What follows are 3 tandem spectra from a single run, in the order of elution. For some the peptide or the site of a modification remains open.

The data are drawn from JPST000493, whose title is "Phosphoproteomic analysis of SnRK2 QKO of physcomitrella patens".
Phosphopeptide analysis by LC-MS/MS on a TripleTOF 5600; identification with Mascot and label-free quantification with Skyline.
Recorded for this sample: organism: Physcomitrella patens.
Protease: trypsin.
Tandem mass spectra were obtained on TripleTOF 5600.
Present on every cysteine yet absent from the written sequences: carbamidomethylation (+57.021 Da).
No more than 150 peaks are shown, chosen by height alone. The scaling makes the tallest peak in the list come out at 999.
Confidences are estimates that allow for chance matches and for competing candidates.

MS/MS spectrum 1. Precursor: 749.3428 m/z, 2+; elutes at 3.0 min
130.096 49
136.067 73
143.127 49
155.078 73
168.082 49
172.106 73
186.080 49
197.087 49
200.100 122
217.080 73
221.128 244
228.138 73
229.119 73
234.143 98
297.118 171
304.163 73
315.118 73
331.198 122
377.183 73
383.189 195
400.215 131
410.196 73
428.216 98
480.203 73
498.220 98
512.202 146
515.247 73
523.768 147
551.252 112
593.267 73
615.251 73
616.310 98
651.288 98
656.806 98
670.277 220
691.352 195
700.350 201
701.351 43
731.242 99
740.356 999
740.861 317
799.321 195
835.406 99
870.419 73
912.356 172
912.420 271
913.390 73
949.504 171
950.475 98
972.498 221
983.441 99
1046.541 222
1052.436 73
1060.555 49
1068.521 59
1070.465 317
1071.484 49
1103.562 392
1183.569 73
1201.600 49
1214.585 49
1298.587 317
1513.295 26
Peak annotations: 234.143 = y2 +SK, 331.198 = y3 +P, 512.202 = y4 +T[Phospho], 670.277 = y6 +SA, 799.321 = y7 +E, 912.420 = y8 +L, 983.441 = y9 +A, 1070.465 = y10 +S, 1183.569 = y11 +I, 1298.587 = y12 +D, 200.100 = b2 +QA, 428.216 = b4 +DI, 515.247 = b5 +S, 972.498 = y10-98, 297.118 = b3-18, 410.196 = b4-18, 498.220 = b5-17, 172.106 = a2, 700.350 = precursor-98^2
Match: QADISALESAT[Phospho]PSK, 90%; alternatively QADISALES[Phospho]ATPSK, 10%
Modified residues: phosphorylation on T11; Molecular formula: C59H101N16O27P; Stretches of unproven order: Q1-A2, S9-A10, S13-K14

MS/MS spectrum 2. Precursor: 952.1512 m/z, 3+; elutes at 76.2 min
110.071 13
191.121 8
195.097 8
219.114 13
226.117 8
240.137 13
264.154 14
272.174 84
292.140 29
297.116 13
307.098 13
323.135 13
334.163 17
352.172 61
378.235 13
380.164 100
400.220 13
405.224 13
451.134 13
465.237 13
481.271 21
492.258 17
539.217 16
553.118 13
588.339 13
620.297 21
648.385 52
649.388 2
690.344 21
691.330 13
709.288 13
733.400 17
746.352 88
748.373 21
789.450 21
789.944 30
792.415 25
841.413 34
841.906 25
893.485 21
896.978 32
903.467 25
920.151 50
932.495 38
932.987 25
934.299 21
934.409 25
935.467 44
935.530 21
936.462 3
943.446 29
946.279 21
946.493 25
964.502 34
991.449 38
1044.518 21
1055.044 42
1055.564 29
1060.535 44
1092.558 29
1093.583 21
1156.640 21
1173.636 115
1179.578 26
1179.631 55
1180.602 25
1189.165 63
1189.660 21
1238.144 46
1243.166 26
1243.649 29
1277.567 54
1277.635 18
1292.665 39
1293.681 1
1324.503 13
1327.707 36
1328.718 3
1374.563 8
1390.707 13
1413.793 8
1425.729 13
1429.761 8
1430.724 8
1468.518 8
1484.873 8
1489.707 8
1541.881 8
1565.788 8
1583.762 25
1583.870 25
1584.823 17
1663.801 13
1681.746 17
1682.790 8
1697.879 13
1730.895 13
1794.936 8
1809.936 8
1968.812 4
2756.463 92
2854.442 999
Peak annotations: 272.174 = y2 +PR, 746.352 = y6, 991.449 = y9 +GST, 1277.567 = y13, 841.413 = y17^2, 1238.144 = y25^2, 380.164 = b5, 690.344 = b8 +PNV, 1060.535 = b12, 1173.636 = b13 +L, 1327.707 = b15 +PG, 896.978 = b20^2, 932.495 = b21^2 +A, 1055.044 = b24^2 +GST, 648.385 = y6-98, 893.485 = y9-98, 964.502 = y10-98, 1092.558 = y12-98, 1179.631 = y13-98, 1429.761 = y15-98, 1663.801 = y17-18, 792.415 = y17-98^2, 1180.602 = y24-18^2, 1189.165 = y25-98^2, 1390.707 = y29-17^2, 465.237 = b11-18^2, 1243.166 = b28-98^2, 352.172 = a5, 946.493 = precursor-17^3, 2854.442 = precursor, 292.140 = int GHP, 405.224 = int LPGH, 492.258 = int PGHLS, 110.071 = imm. H, 649.388 = y6-98 isotope, 1189.660 = y25-98^2 isotope, 1328.718 = b15 isotope
Match: GGAGHPNVGLSLLPGHLSGAAGSTPPLS[Phospho]PR, 90%
Modified residues: phosphorylation on S28; Molecular formula: C121H197N38O40P; Stretches of unproven order: G1-H5, P6-V8, G9-L12, P14-G15, H16-L17, S18-A20, G22-T24, P25-S28, P29-R30

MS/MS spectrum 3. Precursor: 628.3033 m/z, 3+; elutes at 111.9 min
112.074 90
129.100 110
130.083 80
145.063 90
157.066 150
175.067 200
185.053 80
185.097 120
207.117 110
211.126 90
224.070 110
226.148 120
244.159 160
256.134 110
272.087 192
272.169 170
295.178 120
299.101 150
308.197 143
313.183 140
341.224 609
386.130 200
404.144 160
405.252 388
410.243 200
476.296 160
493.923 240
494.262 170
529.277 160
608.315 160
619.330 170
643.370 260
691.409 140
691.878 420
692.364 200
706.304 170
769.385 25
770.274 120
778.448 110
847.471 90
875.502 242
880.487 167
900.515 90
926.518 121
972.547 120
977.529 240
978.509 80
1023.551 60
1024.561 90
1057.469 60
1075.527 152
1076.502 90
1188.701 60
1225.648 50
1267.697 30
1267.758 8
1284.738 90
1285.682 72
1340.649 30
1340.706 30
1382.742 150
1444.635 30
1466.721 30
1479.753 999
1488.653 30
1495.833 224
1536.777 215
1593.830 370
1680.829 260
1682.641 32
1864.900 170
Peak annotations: 341.224 = y3 +PPK, 1075.527 = y10, 1285.682 = y12 +PL, 1382.742 = y13 +P, 1479.753 = y14 +P, 1536.777 = y15 +G, 1593.830 = y16 +G, 1680.829 = y17 +S, 404.144 = b5, 410.243 = y4-98, 706.304 = y6-17, 313.183 = y6-98^2, 880.487 = y9-98, 977.529 = y10-98, 1284.738 = y13-98, 691.409 = y14-98^2, 1495.833 = y16-98, 185.053 = b2-18, 272.087 = b3-18, 386.130 = b5-18, 145.063 = int SG, 308.197 = int PPL, 405.252 = int PPPL
Match: DSSGGPPPLPASPSKS[Phospho]PPK, 50%; alternatively DSSGGPPPLPAS[Phospho]PSKSPPK, 45%; alternatively DSSGGPPPLPASPS[Phospho]KSPPK, 5%